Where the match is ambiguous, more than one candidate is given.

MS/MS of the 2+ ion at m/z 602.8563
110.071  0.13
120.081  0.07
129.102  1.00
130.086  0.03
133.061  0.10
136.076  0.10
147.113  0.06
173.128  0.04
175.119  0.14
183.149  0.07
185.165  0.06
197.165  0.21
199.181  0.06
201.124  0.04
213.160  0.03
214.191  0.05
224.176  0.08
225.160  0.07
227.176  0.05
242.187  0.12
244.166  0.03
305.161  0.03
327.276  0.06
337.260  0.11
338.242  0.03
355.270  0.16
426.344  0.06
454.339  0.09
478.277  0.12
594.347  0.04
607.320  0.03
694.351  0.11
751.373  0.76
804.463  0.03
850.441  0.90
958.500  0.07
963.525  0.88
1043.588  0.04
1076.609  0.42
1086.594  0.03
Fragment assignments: 175.119 y1; 478.277 y4; 607.320 y5; 694.351 y6; 751.373 y7; 850.441 y8; 963.525 y9; 1076.609 y10; 242.187 b2; 355.270 b3; 454.339 b4; 305.161 y2-NH3; 224.176 b2-H2O; 225.160 b2-NH3; 337.260 b3-H2O; 338.242 b3-NH3; 214.191 a2; 327.276 a3; 426.344 a4; 594.347 p-NH3++; 185.165 int(IV-CO); 199.181 int(LI-CO); 213.160 int(IV); 227.176 int(LI); 120.081 imm(F)
Suggested sequence: KLIVGSEGVFR 0.99
PTMs: none; Precursor error: +0.4 ppm; Bonds covered: 8 of 10; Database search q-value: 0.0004; Neutral mass: 1203.698 Da; Cleavage: one end was not made by the enzyme

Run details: Proteins were subjected to digestion with trypsin. Note that the data were acquired on Orbitrap Exploris 480 with HCD fragmentation.